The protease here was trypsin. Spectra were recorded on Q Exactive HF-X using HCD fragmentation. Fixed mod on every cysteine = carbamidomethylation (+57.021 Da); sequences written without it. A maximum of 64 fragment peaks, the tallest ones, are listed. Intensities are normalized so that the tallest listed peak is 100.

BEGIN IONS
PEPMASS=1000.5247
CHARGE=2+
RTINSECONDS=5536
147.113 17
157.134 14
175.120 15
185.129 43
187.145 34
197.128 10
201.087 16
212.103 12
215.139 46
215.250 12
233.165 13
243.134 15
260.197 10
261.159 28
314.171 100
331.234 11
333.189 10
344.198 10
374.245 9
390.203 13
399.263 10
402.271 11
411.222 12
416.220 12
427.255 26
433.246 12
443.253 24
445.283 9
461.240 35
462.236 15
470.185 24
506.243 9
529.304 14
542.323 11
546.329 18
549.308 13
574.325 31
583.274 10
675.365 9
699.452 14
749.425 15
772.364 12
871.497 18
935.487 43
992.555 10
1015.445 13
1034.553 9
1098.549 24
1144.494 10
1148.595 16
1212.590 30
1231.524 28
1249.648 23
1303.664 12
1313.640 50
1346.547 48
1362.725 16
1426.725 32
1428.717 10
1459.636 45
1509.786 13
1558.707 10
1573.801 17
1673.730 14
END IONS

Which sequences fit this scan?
{"IAELFLTNYGESLM[Oxidation]AALK": "confident"}

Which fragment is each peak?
[(147.113, "y1"), (260.197, "y2"), (331.234, "y3"), (402.271, "y4"), (549.308, "y5"), (749.425, "y7"), (935.487, "y9"), (1098.549, "y10"), (1212.590, "y11"), (1313.640, "y12"), (1426.725, "y13"), (1573.801, "y14"), (185.129, "b2"), (314.171, "b3"), (427.255, "b4"), (574.325, "b5"), (1034.553, "y10-CH4SO"), (1148.595, "y11-CH4SO"), (1249.648, "y12-CH4SO"), (1362.725, "y13-CH4SO"), (1509.786, "y14-CH4SO"), (157.134, "a2"), (399.263, "a4"), (546.329, "a5"), (374.245, "LFL internal"), (390.203, "ELF internal"), (461.240, "AELF internal")]
Likely co-fragmented peptide: TLLDVLDSENEYFEASR [z=2] - y1 175.120, b2 215.139, y3 333.189, b4 443.253, b5 542.323, y6 772.364, y8 1015.445, y9 1144.494, y10 1231.524, y11 1346.547, y12 1459.636, y13 1558.707, y14 1673.730